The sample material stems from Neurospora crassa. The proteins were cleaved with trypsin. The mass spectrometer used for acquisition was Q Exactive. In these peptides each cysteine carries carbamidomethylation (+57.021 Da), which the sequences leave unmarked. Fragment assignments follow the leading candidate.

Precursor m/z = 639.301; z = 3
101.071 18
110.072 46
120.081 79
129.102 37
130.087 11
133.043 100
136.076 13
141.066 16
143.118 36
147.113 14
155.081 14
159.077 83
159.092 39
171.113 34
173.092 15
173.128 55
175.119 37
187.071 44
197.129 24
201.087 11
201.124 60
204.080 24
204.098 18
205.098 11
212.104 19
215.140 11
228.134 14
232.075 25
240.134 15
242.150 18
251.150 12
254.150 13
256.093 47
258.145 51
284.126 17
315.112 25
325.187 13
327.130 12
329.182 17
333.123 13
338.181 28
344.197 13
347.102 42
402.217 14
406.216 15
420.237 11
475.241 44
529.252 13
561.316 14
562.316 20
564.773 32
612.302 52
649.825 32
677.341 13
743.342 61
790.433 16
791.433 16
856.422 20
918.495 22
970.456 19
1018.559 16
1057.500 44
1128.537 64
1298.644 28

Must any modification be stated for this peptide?
No, none.

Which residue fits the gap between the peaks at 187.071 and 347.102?
Difference 160.031, in line with cysteine (C) with carbamidomethylation (residue mass 160.031).

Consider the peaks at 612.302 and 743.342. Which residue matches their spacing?
Observed 131.040, residue mass 131.040, matched to methionine (M).

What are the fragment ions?
* 175.119 = y1
* 338.181 = y2
* 475.241 = y3
* 612.302 = y4
* 743.342 = y5
* 856.422 = y6
* 1057.500 = y8
* 529.252 = y8^2+
* 1128.537 = y9
* 564.773 = y9^2+
* 1298.644 = y11
* 649.825 = y11^2+
* 187.071 = b2
* 347.102 = b3
* 159.077 = a2
* 240.134 = int(TVG-H2O)
* 242.150 = int(GIA)
* 258.145 = int(TVG)
* 315.112 = int(CAT-H2O)
* 329.182 = int(ATVG)
* 333.123 = int(CAT)
* 110.072 = immonium H
* 133.043 = immonium C(cam)
* 136.076 = immonium Y

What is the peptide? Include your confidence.
1. DACATVGIASNIMHHYR, confident, 99%

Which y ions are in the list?
y1, y2, y3, y4, y5, y6, y8, y9 and y11.